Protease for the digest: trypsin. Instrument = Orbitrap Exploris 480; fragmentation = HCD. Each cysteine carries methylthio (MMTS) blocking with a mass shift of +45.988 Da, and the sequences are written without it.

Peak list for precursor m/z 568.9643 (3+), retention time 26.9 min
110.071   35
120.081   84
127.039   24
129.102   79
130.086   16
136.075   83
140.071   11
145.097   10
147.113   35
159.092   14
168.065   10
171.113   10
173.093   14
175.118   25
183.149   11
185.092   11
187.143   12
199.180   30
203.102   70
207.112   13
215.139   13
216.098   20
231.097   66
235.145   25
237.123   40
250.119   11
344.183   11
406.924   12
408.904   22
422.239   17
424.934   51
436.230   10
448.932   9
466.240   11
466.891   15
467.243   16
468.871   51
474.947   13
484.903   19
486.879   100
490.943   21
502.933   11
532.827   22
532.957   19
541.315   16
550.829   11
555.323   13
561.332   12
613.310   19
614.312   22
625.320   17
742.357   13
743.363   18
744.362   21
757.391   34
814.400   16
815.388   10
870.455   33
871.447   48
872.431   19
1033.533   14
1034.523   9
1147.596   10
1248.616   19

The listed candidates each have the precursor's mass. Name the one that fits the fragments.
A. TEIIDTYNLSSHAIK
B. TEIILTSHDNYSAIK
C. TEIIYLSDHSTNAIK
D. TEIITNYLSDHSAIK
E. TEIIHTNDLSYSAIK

(D)
In terms of matched b and y ions, the counts are 5 for A, 4 for B, 4 for C, 9 for D and 4 for E.

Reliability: 0.99
Labelled peaks: 110.071 -> imm. H, 129.102 -> y1-H2O, 130.086 -> y1-NH3, 136.075 -> imm. Y, 147.113 -> y1, 203.102 -> a2, 231.097 -> b2, 344.183 -> b3, 555.323 -> y5, 757.391 -> y7, 870.455 -> y8, 1033.533 -> y9, 1147.596 -> y10, 1248.616 -> y11